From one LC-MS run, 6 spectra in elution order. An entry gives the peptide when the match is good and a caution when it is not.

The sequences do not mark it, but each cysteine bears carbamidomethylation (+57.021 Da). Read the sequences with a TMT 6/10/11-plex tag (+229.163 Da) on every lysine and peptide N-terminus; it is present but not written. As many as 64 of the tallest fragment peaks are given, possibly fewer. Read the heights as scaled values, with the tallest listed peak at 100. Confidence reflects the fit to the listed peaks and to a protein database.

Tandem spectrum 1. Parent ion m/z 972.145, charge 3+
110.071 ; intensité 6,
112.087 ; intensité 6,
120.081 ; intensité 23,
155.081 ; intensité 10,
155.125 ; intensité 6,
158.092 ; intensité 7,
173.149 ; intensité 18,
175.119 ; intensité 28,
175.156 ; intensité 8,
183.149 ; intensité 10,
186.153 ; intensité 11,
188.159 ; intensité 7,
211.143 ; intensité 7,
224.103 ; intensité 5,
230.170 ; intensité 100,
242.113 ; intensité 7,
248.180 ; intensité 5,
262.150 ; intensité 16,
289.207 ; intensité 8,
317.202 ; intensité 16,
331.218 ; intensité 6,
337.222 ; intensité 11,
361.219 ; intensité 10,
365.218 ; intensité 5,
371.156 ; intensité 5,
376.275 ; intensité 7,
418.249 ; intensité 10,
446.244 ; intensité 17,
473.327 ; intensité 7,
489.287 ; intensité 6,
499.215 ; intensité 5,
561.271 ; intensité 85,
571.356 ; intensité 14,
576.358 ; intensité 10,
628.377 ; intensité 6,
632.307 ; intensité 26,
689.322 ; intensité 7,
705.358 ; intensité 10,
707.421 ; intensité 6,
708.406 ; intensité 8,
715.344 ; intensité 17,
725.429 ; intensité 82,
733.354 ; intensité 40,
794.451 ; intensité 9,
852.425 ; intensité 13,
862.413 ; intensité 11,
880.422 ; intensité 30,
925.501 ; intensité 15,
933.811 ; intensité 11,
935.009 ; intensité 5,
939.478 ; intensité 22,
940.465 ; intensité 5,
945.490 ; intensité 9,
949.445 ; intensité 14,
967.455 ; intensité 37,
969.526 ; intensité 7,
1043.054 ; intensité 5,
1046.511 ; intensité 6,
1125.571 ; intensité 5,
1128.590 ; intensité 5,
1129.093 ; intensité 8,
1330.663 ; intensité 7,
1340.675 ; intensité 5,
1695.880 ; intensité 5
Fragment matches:
m/z 175.119: y1
m/z 262.150: y2
m/z 361.219: y3
m/z 571.356: y5
m/z 628.377: y6
m/z 725.429: y7
m/z 317.202: b1
m/z 446.244: b2
m/z 561.271: b3
m/z 632.307: b4
m/z 158.092: y1-NH3
m/z 707.421: y7-H2O
m/z 708.406: y7-NH3
m/z 794.451: y8-H2O
m/z 576.358: y9-H2O 2+
m/z 925.501: y16-H2O 2+
m/z 1128.590: y20-H3PO4 2+
m/z 715.344: b5-H3PO4
m/z 862.413: b6-H3PO4
m/z 949.445: b7-H3PO4
m/z 289.207: a1
m/z 418.249: a2
m/z 939.478: prec-H3PO4 3+
m/z 155.081: internal PG
m/z 183.149: internal PI-CO
m/z 211.143: internal PI
m/z 224.103: internal SPG-H2O
m/z 242.113: internal SPG
m/z 365.218: internal PGPI
m/z 371.156: internal PGSE
m/z 499.215: internal PGSEQ
m/z 112.087: imm(R-NH3)
m/z 120.081: imm(F)
m/z 230.170: intact tag
m/z 1129.093: y20-H3PO4 2+ 13C
ID: SQ[Deamidated]DAT[Phospho]FSPGSEQAEKSPGPIVSR (90%)
Modifications: deamidation on Q2 and phosphorylation on T5 | Bonds covered: 10 of 22 | Order not shown by the fragments: T5-S16, P19-I20

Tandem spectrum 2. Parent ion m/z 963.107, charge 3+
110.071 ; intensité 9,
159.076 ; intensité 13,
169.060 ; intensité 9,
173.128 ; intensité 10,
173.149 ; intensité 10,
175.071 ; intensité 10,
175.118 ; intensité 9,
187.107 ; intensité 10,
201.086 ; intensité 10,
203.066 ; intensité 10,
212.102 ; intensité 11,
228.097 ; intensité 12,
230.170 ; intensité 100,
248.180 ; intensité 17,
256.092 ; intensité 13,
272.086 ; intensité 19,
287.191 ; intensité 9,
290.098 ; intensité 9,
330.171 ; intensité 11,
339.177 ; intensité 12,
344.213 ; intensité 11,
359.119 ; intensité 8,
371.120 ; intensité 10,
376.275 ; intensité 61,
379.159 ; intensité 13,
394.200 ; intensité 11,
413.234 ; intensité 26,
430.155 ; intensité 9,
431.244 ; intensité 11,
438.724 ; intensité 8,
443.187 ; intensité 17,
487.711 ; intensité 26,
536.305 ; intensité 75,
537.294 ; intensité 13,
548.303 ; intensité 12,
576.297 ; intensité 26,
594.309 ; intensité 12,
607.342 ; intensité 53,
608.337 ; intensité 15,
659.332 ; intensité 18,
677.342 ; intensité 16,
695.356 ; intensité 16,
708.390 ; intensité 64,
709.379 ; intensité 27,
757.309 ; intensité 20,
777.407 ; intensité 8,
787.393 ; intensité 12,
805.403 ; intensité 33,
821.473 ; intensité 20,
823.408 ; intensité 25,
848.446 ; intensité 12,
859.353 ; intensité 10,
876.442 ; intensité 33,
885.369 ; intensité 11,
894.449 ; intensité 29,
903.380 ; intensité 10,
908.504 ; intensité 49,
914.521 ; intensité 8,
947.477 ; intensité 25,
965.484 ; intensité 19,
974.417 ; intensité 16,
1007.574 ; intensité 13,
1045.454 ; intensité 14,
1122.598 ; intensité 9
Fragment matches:
m/z 376.275: y1
m/z 536.305: y2
m/z 607.342: y3
m/z 708.390: y4
m/z 821.473: y5
m/z 908.504: y6
m/z 1007.574: y7
m/z 1122.598: y8
m/z 287.191: b1
m/z 344.213: b2
m/z 903.380: b6
m/z 974.417: b7
m/z 1045.454: b8
m/z 413.234: b3-H3PO4
m/z 576.297: b4-H3PO4
m/z 677.342: b5-H3PO4
m/z 757.309: b5-H2O
m/z 805.403: b6-H3PO4
m/z 885.369: b6-H2O
m/z 876.442: b7-H3PO4
m/z 947.477: b8-H3PO4
m/z 159.076: internal AS
m/z 175.071: internal SS
m/z 187.107: internal VS
m/z 203.066: internal SD
m/z 272.086: internal SSD-H2O
m/z 290.098: internal SSD
m/z 230.170: intact tag
ID: GGS[Phospho]YTQAASSDSAQGSDVSLTACK isolated at M+1 (80%); alternatively GGSYT[Phospho]QAASSDSAQGSDVSLTACK isolated at M+1 (20%)

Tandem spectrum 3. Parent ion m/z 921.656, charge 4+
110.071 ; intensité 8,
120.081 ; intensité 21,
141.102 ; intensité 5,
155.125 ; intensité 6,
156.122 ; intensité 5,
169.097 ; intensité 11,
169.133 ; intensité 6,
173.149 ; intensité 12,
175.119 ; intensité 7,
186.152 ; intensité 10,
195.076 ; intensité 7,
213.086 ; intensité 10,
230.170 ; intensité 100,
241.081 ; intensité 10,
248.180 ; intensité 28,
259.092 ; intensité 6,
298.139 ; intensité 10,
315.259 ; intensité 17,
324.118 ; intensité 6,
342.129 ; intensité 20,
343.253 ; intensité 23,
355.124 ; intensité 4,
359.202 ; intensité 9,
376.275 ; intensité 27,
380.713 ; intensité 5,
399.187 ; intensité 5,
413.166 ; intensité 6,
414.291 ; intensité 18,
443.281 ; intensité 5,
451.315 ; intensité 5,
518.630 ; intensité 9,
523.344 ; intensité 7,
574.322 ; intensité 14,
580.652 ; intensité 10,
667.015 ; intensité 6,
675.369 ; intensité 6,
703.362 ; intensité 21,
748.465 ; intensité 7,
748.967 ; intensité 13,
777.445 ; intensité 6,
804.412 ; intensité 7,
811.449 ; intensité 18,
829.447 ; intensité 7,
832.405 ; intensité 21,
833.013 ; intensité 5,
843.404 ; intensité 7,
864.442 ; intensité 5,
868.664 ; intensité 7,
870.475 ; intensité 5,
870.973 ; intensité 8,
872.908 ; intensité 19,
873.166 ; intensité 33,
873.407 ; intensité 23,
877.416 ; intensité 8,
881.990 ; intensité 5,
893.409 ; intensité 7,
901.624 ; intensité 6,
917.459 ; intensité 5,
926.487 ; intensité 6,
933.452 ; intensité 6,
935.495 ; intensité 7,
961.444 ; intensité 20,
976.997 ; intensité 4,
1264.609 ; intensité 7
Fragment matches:
m/z 376.275: y1
m/z 523.344: y2
m/z 811.449: y5
m/z 343.253: b1
m/z 414.291: b2
m/z 574.322: b3
m/z 703.362: b4
m/z 832.405: b5
m/z 961.444: b6
m/z 315.259: a1
m/z 675.369: a4
m/z 804.412: a5
m/z 933.452: a6
m/z 120.081: imm(F)
m/z 230.170: intact tag
ID: IACEEEFS[Phospho]DS[Phospho]EEEGEGGRKNSSNFK isolated at M+1 (55%); alternatively IACEEEFSDSEEEGEGGRKNS[Phospho]S[Phospho]NFK isolated at M+1 (20%); alternatively none of these (25%)

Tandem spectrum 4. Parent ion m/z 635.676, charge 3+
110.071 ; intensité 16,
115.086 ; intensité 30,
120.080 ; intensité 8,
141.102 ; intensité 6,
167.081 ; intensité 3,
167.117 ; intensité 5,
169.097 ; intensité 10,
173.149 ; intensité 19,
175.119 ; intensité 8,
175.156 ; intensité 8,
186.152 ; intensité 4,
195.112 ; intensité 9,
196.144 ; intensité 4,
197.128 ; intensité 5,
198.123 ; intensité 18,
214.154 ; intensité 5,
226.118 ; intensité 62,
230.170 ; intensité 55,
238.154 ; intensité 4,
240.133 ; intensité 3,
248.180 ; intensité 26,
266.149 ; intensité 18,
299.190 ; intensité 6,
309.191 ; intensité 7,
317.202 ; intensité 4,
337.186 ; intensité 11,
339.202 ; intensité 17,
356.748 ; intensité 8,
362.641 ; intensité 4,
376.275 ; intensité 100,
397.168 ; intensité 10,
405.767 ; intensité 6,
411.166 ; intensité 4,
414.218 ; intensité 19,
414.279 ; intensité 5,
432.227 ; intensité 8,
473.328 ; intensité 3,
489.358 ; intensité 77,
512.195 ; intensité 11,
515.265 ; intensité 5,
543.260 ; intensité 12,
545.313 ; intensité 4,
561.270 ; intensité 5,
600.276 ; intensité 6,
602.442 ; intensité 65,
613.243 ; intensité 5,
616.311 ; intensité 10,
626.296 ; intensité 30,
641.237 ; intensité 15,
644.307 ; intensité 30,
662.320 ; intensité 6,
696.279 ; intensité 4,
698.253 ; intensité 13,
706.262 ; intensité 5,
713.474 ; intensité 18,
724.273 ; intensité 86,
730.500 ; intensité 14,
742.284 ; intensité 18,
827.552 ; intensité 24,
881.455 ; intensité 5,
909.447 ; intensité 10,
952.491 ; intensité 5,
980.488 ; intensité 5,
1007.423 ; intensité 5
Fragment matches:
m/z 376.275: y1
m/z 489.358: y2
m/z 602.442: y3
m/z 730.500: y4
m/z 827.552: y5
m/z 414.279: y5 2+
m/z 397.168: b1
m/z 512.195: b2
m/z 641.237: b3
m/z 742.284: b4
m/z 1007.423: b7
m/z 713.474: y4-NH3
m/z 405.767: y5-NH3 2+
m/z 414.218: b2-H3PO4
m/z 543.260: b3-H3PO4
m/z 644.307: b4-H3PO4
m/z 724.273: b4-H2O
m/z 909.447: b7-H3PO4
m/z 980.488: b8-H3PO4
m/z 613.243: a3
m/z 141.102: internal PA-CO
m/z 167.117: internal PP-CO
m/z 169.097: internal PA
m/z 195.112: internal PP
m/z 198.123: internal PQ-CO
m/z 226.118: internal PQ
m/z 240.133: internal PAA
m/z 266.149: internal PPA
m/z 337.186: internal PPAA
m/z 339.202: internal PQL
m/z 230.170: intact tag
ID: S[Phospho]DETPPAAPQLIK (95%)
Modifications: phosphorylation on S1 | Bonds covered: 10 of 12 | Order not shown by the fragments: P5-A7

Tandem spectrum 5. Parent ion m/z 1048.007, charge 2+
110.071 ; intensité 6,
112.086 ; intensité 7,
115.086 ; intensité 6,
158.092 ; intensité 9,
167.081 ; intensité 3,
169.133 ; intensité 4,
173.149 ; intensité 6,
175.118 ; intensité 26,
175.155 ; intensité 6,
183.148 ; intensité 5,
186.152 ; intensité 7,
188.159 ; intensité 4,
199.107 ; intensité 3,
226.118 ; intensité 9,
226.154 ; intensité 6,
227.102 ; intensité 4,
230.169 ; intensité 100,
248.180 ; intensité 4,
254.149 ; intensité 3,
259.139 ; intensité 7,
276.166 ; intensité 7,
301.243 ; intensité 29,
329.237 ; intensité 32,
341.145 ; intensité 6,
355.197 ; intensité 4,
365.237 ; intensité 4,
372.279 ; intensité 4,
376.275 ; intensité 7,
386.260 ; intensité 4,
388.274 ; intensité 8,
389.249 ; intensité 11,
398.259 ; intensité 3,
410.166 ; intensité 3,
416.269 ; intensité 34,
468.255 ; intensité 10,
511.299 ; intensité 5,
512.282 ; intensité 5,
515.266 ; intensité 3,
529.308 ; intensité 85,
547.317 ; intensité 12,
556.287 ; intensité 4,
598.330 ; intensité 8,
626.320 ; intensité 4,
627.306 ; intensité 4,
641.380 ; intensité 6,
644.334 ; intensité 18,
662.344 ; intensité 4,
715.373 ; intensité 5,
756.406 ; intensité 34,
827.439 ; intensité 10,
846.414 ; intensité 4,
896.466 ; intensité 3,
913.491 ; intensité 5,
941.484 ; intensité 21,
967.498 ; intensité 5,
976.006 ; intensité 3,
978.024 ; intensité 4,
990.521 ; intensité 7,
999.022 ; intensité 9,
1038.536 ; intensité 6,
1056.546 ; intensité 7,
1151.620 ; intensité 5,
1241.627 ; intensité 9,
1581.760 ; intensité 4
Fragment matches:
m/z 175.118: y1
m/z 276.166: y2
m/z 389.249: y3
m/z 329.237: b1
m/z 416.269: b2
m/z 641.380: b4
m/z 756.406: b5
m/z 827.439: b6
m/z 941.484: b7
m/z 1038.536: b8
m/z 1151.620: b9
m/z 158.092: y1-NH3
m/z 259.139: y2-NH3
m/z 529.308: y5-H3PO4
m/z 644.334: y6-H3PO4
m/z 715.373: y7-H3PO4
m/z 846.414: y8-H3PO4
m/z 1056.546: y10-H3PO4
m/z 1241.627: y12-H3PO4
m/z 1581.760: y15-H3PO4
m/z 398.259: b2-H2O
m/z 301.243: a1
m/z 388.274: a2
m/z 913.491: a7
m/z 999.022: prec-H3PO4 2+
m/z 226.118: internal PQ
m/z 341.145: internal PQD
m/z 112.086: imm(R-NH3)
m/z 230.169: intact tag
ID: VSPQDANPLMAN[Deamidated]GT[Phospho]LTR (90%)
Modifications: deamidation on N12 and phosphorylation on T14 | Bonds covered: 11 of 16 | Order not shown by the fragments: P3-Q4, M10-T14

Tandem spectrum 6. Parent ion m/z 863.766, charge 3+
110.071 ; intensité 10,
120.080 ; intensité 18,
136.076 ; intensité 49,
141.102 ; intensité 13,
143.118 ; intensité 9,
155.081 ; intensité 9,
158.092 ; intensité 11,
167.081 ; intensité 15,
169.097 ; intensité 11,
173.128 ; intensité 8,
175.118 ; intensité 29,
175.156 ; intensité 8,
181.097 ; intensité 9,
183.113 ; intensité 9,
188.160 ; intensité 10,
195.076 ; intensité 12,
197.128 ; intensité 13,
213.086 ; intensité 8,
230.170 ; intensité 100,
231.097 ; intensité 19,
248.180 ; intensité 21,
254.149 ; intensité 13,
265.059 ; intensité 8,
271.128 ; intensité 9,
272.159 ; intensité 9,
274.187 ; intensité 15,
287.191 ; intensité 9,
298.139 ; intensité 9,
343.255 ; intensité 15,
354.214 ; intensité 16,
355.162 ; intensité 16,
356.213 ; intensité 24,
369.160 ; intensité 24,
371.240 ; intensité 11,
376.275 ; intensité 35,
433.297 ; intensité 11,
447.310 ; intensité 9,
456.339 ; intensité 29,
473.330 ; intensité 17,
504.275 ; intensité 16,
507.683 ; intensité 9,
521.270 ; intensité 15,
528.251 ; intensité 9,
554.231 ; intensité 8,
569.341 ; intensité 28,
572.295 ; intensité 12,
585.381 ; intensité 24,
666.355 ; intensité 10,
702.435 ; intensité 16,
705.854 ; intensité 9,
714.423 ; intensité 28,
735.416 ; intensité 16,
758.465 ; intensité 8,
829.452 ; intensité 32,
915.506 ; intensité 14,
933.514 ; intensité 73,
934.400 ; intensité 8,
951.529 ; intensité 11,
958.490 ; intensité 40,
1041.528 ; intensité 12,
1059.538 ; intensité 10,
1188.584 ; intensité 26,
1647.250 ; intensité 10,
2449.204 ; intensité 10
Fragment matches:
m/z 175.118: y1
m/z 274.187: y2
m/z 371.240: y3
m/z 569.341: y5
m/z 951.529: y9
m/z 343.255: b1
m/z 456.339: b2
m/z 585.381: b3
m/z 714.423: b4
m/z 829.452: b5
m/z 958.490: b6
m/z 158.092: y1-NH3
m/z 354.214: y3-NH3
m/z 735.416: y7-H2O
m/z 933.514: y9-H2O
m/z 1041.528: b7-H3PO4
m/z 254.149: internal AVT-H2O
m/z 272.159: internal AVT
m/z 230.170: intact tag
ID: LLEEN[Deamidated]ET[Phospho]EAVTVPTPSPTPVR (90%)
Modifications: deamidation on N5 and phosphorylation on T7 | Bonds covered: 11 of 20 | Order not shown by the fragments: T7-V12, P13-S16, P17-T18

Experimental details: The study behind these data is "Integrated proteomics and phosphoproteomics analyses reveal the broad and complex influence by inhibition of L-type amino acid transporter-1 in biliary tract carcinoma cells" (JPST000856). The sample originates from Homo sapiens. Recorded for this sample: strain: HuCCT1; material: biliary tract cancer cells; extract: IMAC phosphopeptide enrichment. Digestion protease: trypsin. The experiment used Q Exactive as its mass spectrometer.